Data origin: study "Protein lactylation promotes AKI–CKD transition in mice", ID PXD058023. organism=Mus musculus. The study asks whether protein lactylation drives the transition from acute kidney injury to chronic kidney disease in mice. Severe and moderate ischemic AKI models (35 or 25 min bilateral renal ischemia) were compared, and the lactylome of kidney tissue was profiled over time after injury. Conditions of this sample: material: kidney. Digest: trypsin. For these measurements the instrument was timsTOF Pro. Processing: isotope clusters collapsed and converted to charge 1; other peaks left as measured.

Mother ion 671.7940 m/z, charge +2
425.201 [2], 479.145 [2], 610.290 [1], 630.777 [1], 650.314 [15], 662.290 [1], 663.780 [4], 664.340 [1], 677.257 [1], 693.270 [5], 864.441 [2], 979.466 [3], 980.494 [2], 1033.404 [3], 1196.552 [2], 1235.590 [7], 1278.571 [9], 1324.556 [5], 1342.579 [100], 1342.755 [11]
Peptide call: M(+15.99)SEDK(+86.04)PQDYK
Est. probability: 90%
Modified residues: oxidation on M1 and hydroxyisobutyrylation on K5
Elemental formula: C56H87N13O23S
Theoretical neutral mass: 1341.5758 Da
Bond coverage: 5 of 9
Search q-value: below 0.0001
Measured neutral mass: 1341.573 Da
Peak identities: 425.201 -> y3, 650.314 -> y5, 864.441 -> y6, 979.466 -> y7, 479.145 -> b4, 693.270 -> b5, 1033.404 -> b8, 1342.579 -> p